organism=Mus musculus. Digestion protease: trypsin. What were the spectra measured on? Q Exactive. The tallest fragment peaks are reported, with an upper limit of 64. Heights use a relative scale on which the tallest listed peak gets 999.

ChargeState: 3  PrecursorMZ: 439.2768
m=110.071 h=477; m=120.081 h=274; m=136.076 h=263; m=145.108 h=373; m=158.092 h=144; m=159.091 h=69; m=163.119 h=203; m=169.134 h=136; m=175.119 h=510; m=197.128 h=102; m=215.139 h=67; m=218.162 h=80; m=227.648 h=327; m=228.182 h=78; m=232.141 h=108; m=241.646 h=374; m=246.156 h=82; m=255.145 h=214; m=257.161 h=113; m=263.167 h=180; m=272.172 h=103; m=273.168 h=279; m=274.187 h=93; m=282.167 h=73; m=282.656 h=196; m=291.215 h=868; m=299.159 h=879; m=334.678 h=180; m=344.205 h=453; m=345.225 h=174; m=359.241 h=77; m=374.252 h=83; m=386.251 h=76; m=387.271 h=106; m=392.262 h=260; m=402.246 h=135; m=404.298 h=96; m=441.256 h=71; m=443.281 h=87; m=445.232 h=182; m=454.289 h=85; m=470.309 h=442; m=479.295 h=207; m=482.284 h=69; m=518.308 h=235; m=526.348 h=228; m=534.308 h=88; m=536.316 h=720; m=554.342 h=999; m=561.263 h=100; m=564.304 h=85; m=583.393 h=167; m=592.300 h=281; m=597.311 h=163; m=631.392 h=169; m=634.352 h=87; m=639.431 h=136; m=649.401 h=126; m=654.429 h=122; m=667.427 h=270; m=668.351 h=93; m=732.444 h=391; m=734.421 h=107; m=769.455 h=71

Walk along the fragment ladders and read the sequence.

For precursor m/z 439.2768 and charge 3+: neutral mass 1314.809 Da.

y series | from C-terminus | start H2O + H+ (19.018):
y1 291.215: +272.197 = K(+144.10)
y2 392.262: +101.047 = T
y3 479.295: +87.033 = S
y4 536.316: +57.021 = G
y5 649.401: +113.085 = L/I
Step from the last y ion to MH+: 666.41 = a gap (residues unknown)

b series, read from the N-terminus, starting from a proton (1.007):
b1 273.168: +272.161 = Q with the terminal +144.10
b2 344.205: +71.037 = A
b3 441.256: +97.051 = P
b4 554.342: +113.086 = L/I
b5 667.427: +113.085 = L/I

Calculated mass 1314.811 Da; matched peptide (itraq4)-QAPLLIGSTK(itraq4). The mass differences alone cannot distinguish L from I.

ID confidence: confident, 99%
Peak assignments: tag ion at 145.11, b1 at 273.17, y1-NH3 at 274.19, y1 at 291.22, b2 at 344.21, y2-H2O at 374.25, y2 at 392.26, b3 at 441.26, y3 at 479.30, y4-H2O at 518.31, a4 at 526.35, y4 at 536.32, b4 at 554.34, y5-H2O at 631.39, a5 at 639.43, y5 at 649.40, b5 at 667.43